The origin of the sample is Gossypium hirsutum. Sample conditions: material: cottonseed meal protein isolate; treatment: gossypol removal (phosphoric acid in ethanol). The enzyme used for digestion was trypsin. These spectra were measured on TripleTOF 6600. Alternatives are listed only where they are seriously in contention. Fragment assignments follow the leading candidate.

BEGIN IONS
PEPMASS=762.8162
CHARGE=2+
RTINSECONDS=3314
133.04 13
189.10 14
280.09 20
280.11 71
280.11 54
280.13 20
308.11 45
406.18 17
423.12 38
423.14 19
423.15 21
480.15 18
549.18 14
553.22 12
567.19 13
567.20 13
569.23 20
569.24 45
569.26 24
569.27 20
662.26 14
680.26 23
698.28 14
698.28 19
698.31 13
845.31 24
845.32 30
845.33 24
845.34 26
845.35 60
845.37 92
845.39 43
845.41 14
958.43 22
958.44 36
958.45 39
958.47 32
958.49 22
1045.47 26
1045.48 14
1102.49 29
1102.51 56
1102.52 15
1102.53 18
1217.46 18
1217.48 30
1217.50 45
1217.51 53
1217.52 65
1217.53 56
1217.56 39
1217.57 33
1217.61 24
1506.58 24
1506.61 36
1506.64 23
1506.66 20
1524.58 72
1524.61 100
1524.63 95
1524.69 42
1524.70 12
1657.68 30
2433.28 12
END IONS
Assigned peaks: 406.18 y3, 569.24 y4, 698.28 y5, 845.37 y6, 958.44 y7, 1045.48 y8, 1102.49 y9, 1217.52 y10, 308.11 b2, 423.14 b3, 480.15 b4, 567.19 b5, 549.18 b5-H2O, 662.26 b6-H2O, 133.04 a1, 280.11 a2
Candidates:
1) C[Carbamidomethyl]FDGSLFEYC[Carbamidomethyl]AR (secure, 99%)
Monoisotopic mass: 1523.6173 Da
Intensity explained: 25%
Bonds covered: 8 of 11
Residues whose order the peaks leave open: C1-F2, C10-R12